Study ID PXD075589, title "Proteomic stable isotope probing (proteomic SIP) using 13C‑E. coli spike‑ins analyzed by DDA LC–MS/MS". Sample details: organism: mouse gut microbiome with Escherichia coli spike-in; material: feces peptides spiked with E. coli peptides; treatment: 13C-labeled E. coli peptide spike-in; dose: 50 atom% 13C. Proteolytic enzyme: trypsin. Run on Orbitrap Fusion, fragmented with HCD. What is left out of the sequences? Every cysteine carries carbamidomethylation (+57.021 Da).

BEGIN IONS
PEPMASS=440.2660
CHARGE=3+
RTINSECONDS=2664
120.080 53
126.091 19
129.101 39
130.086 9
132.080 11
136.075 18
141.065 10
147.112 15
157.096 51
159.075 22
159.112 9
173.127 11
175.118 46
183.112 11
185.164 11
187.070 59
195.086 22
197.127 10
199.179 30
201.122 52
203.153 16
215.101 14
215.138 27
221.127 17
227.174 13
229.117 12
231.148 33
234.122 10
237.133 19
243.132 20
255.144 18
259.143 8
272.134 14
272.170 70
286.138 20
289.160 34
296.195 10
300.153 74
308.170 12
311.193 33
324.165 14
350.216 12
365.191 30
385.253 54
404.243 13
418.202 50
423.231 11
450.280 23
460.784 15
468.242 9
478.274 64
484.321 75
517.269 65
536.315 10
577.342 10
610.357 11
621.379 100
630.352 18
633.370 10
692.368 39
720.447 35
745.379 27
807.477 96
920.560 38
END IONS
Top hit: VGELISVHVIPR
ID confidence: near certain, 99%
Next best: -
PTMs: none
Chemical formula: C60H103N17O16
Theoretical neutral mass: 1317.7769 Da
Precursor error: -0.5 ppm
Neutral mass: 1317.776 Da
Residues the ladder does not order: none
Peak annotations:
175.12 → y1
272.17 → y2
385.25 → y3
484.32 → y4
621.38 → y5
311.19 → y5^2+
720.45 → y6
807.48 → y7
404.24 → y7^2+
920.56 → y8
460.78 → y8^2+
610.36 → y11^2+
157.10 → b2
286.14 → b3
255.14 → y2-17
129.10 → a2
300.15 → internal-GEL
324.17 → internal-SVH
350.22 → internal-HVI
423.23 → internal-SVHV